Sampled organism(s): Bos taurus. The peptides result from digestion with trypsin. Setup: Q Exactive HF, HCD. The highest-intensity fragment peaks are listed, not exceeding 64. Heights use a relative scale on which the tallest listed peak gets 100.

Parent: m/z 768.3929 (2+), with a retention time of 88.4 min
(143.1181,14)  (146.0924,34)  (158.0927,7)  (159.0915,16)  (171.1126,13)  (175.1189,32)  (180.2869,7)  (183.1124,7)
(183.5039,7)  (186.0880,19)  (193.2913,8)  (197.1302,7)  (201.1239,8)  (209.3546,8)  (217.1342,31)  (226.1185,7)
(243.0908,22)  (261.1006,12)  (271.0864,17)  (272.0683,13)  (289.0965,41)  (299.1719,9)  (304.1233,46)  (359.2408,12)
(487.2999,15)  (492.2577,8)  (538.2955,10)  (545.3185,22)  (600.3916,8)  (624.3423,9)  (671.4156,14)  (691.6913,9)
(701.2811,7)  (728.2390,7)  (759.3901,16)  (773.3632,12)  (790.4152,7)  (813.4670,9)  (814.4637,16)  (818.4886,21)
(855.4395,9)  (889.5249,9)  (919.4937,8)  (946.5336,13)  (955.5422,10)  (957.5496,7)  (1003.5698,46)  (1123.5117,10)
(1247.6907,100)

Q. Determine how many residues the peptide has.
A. The peptide has 15 residues.

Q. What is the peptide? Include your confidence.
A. QC[Carbamidomethyl]PFGGAFALAAGLR - near certain, 99%

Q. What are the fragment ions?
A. int. GL-CO (143.1181), y1-NH3+ (158.0927), int. GL (171.1126), y1+ (175.1189), int. GGA (186.0880), a2+ (261.1006), b2-H2O+ (271.0864), b2-NH3+ (272.0683), b2+ (289.0965), y5+ (487.2999), y13++ (624.3423), y7+ (671.4156), p-H2O++ (759.3901), y8+ (818.4886), y9+ (889.5249), y11+ (1003.5698), y13+ (1247.6907)

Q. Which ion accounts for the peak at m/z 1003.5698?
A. That peak, m/z 1003.5698, is y11+: the last 11 residues (GGAFALAAGLR), charge 1+.